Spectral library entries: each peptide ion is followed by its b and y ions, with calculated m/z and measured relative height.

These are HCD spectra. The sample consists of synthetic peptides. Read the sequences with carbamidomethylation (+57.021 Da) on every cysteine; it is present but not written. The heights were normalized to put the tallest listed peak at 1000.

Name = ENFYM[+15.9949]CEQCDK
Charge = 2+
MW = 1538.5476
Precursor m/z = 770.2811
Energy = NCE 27
mz	Abund	ion
147.113	134	y1
244.093	610	b2
262.140	188	y2
391.161	367	b3
422.170	345	y3
493.672	128	y7²⁺
550.229	266	y4
575.204	260	y8²⁺
648.738	323	y9²⁺
679.272	192	y5
839.302	853	y6
986.338	1000	y7
1149.401	625	y8
1296.469	158	y9

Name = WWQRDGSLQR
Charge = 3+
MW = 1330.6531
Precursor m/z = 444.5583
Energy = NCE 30
mz	Abund	ion
175.119	160	y1
208.634	5	y3²⁺
303.178	80	y2
373.166	11	b2
416.225	30	y7²⁺
416.262	47	y3
480.254	579	y8²⁺
503.294	33	y4
560.315	111	y5
573.294	1000	y9²⁺
657.326	33	b4
675.342	64	y6

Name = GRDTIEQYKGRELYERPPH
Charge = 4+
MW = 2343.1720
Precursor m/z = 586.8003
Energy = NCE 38
mz	Abund	ion
156.077	1000	y1
214.130	111	b2
253.130	239	y2
253.645	18	y4²⁺
272.148	18	b5²⁺
329.157	148	b3
336.669	18	b6²⁺
350.182	417	y3
430.204	670	b4
461.249	24	y11³⁺
506.283	106	y4
515.604	27	y12³⁺
543.289	493	b5
598.812	45	y9²⁺
601.304	26	y14³⁺
613.639	22	b15³⁺
627.323	414	y10²⁺
635.326	127	y5
665.673	79	b16³⁺
672.331	593	b6
691.370	518	y11²⁺
717.360	57	b12²⁺
730.375	48	b18³⁺
772.902	468	y12²⁺
773.902	114	b13²⁺
798.389	132	y6
800.390	192	b7
836.931	230	y13²⁺
901.453	146	y14²⁺
911.473	82	y7
963.453	40	b8
1040.516	54	y8

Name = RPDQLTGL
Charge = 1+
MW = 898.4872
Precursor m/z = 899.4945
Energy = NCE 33
mz	Abund	ion
254.161	300	b2
369.188	1000	b3
497.247	97	b4
610.331	38	b5
711.378	21	b6
743.393	46	y7
768.400	97	b7

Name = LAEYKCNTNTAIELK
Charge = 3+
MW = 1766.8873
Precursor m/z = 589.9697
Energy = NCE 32
mz	Abund	ion
147.113	470	y1
185.128	1000	b2
260.197	766	y2
314.171	276	b3
383.184	36	b6²⁺
389.239	480	y3
477.234	46	b4
502.324	347	y4
573.361	409	y5
598.274	42	b10²⁺
633.793	37	b11²⁺
646.337	561	y11²⁺
674.408	503	y6
727.869	566	y12²⁺
765.360	36	b6
788.451	422	y7
792.390	414	y13²⁺
827.909	698	y14²⁺
889.499	175	y8
1003.542	296	y9
1163.573	644	y10
1195.541	89	b10
1291.667	42	y11

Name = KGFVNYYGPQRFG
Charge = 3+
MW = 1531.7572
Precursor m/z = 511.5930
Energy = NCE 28
mz	Abund	ion
186.124	3	b2
223.108	16	y2
273.655	9	b5²⁺
302.664	404	y5²⁺
331.174	205	y6²⁺
333.192	19	b3
355.187	15	b6²⁺
379.209	62	y3
412.706	72	y7²⁺
432.261	57	b4
436.719	8	b7²⁺
465.229	7	b8²⁺
494.238	8	y8²⁺
507.267	109	y4
546.303	249	b5
604.320	416	y5
655.836	23	b11²⁺
661.342	1000	y6
674.328	5	y11²⁺
709.367	674	b6
729.370	2	b12²⁺
824.405	110	y7
872.430	43	b7
929.452	49	b8
987.468	6	y8

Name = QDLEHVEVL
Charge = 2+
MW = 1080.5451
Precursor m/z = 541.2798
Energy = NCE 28
mz	Abund	ion
132.102	1000	y1
231.170	643	y2
244.093	154	b2
357.177	64	b3
360.213	45	y3
426.198	740	b7²⁺
475.733	189	b8²⁺
596.340	84	y5
623.278	147	b5
722.347	233	b6
725.383	69	y6
838.467	130	y7
851.389	608	b7
950.458	398	b8
953.494	143	y8